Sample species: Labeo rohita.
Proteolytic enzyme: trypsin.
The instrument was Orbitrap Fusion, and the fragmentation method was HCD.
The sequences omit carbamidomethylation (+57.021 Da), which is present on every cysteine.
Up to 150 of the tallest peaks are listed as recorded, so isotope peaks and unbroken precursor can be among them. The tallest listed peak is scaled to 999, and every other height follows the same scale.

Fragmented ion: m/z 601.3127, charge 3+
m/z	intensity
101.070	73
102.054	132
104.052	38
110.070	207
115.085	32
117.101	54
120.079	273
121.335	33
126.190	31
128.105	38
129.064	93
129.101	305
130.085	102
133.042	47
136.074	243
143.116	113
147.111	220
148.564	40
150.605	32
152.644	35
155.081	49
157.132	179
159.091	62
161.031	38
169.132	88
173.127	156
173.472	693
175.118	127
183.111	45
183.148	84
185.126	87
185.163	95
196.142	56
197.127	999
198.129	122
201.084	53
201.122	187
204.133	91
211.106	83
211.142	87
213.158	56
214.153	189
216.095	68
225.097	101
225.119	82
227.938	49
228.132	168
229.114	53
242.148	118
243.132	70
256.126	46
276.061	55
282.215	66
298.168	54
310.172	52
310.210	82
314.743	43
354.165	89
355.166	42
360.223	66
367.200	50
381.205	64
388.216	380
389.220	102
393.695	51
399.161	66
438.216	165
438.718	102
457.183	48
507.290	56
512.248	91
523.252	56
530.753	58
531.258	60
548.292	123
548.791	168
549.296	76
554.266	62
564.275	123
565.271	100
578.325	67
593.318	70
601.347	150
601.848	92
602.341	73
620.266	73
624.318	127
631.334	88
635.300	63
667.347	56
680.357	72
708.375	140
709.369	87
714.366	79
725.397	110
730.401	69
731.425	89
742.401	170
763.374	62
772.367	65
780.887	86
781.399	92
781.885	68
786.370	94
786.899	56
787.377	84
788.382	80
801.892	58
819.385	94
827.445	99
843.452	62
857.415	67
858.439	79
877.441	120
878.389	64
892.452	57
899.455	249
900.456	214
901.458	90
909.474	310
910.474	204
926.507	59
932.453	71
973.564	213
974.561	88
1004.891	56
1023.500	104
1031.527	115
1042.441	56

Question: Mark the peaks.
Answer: a1 = 101.070, imm(E) = 102.054, imm(H) = 110.070, imm(F) = 120.079, y1-18 = 129.101, y1-17 = 130.085, y1 = 147.111, a2 = 214.153, b2-17 = 225.119, b2 = 242.148, b3-17 = 354.165, b3-17 13C = 355.166, y3 = 360.223, b8-18^2+ = 438.216, b8-18^2+ 13C = 438.718, y4 = 507.290, b10-17^2+ = 530.753, b10-17^2+ 13C = 531.258, y5 = 578.325, y6-17 = 708.375, y6 = 725.397, y14-17^2+ = 772.367, y14^2+ = 780.887, y8-17 = 892.452, precursor^2+ = 901.458, y8 = 909.474, y8 13C = 910.474

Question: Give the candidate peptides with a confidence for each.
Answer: QIEAISHNPSFAFNVK
Reliability: very strong

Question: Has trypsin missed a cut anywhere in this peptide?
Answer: No site was missed.

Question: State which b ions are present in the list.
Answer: b2.